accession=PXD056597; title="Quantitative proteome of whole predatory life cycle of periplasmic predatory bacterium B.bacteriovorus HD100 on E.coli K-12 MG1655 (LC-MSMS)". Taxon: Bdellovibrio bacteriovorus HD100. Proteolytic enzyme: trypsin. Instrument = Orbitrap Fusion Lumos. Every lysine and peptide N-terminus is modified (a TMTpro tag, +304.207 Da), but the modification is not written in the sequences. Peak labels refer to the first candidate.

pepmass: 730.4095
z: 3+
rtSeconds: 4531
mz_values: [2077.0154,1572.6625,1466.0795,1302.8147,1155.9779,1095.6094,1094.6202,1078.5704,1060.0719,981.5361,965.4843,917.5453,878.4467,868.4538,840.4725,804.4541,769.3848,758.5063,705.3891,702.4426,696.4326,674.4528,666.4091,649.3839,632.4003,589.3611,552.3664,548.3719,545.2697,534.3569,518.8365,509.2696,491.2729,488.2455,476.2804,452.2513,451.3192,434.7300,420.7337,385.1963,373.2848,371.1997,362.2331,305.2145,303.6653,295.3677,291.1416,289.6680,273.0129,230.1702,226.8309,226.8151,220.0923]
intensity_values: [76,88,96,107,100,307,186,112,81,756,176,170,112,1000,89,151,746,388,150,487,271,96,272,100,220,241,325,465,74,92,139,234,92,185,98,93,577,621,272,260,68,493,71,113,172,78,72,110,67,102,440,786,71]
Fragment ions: 451.32 = y(1) | 552.37 = y(2) | 666.41 = y(3) | 452.25 = b(1) | 509.27 = b(2) | 769.38 = b(4) | 868.45 = b(5) | 981.54 = b(6) | 1094.62 = b(7) | 534.36 = y(2)-H2O | 649.38 = y(3)-NH3 | 878.45 = y(5)-NH3 | 965.48 = y(6)-NH3 | 1078.57 = y(7)-NH3 | 705.39 = b(4)-CH4SO | 804.45 = b(5)-CH4SO | 917.55 = b(6)-CH4SO | 305.21 = cleaved tag
Leading candidate: M(ox)GPYVLIISDNNTK
Confidence: confident, 99%
Modifications: oxidation on M1; Explained intensity: 42%; Backbone bonds with an ion: 9 of 13; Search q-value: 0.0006; Source protein: Transketolase-like pyrimidine-binding domain-containing protein (Bd3475, Q6MHR5); Residues: 206-219; Residues the ladder does not order: P3-Y4, I8-N11